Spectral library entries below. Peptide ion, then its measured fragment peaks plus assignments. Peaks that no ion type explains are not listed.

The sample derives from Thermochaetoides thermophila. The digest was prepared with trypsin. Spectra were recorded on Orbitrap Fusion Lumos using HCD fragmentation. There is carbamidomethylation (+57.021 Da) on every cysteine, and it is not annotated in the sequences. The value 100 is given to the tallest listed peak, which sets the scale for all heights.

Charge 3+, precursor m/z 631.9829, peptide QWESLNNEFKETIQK
201.123 : 9 (internal-SL)
229.093 : 12 (internal-NN)
257.161 : 27 (y2-H2O)
258.145 : 46 (y2-NH3)
275.171 : 28 (y2)
287.150 : 35 (a2)
297.135 : 20 (b2-H2O)
298.118 : 67 (b2-NH3)
315.145 : 8 (b2)
358.137 : 9 (internal-NNE)
388.256 : 10 (y3)
426.177 : 9 (b3-H2O)
427.160 : 15 (b3-NH3)
447.258 : 12 (y7^2+)
489.303 : 29 (y4)
502.776 : 8 (y8-H2O^2+)
513.205 : 7 (b4-H2O)
568.800 : 17 (y9^2+)
600.334 : 15 (y5-H2O)
617.307 : 17 (y10-NH3^2+)
618.344 : 36 (y5)
625.822 : 52 (y10^2+)
625.980 : 73 (parent-H2O^3+)
626.315 : 100 (parent-H2O^3+ isotope)
682.364 : 30 (y11^2+)
725.880 : 66 (y12^2+)
740.336 : 25 (b6-H2O)
744.841 : 13 (b12-H2O^2+)
745.341 : 15 (b12-H2O^2+ isotope)
746.440 : 32 (y6)
781.398 : 15 (y13-H2O^2+)
781.896 : 27 (y13-H2O^2+ isotope)
790.400 : 41 (y13^2+)
854.378 : 17 (b7-H2O)
893.508 : 44 (y7)
983.424 : 23 (b8-H2O)
1022.547 : 10 (y8)
1130.485 : 11 (b9-H2O)
1131.490 : 14 (b9-H2O isotope)
1136.593 : 17 (y9)
1233.602 : 10 (y10-NH3)
1250.631 : 18 (y10)
Reliability: firm

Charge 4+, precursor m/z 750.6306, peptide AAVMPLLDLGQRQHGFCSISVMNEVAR
183.149 : 21 (internal-PL-CO)
211.144 : 17 (internal-PL)
242.150 : 83 (b3)
342.184 : 7 (internal-MPL)
345.224 : 8 (y3)
439.254 : 13 (internal-PLLD)
588.310 : 32 (y5)
719.351 : 47 (y6)
803.871 : 8 (y14^2+)
818.421 : 13 (y7)
844.085 : 7 (y22^3+)
876.444 : 100 (y23^3+)
905.451 : 69 (y8)
920.124 : 33 (y24^3+)
953.143 : 10 (y25^3+)
1038.493 : 20 (y18^2+)
1095.041 : 12 (y19^2+)
1095.541 : 25 (y19^2+ isotope)
1105.564 : 19 (y10)
1152.553 : 26 (y20^2+)
1209.093 : 25 (y21^2+)
1314.163 : 14 (y23^2+)
1412.667 : 7 (y12)
1469.685 : 22 (y13)
Reliability: firm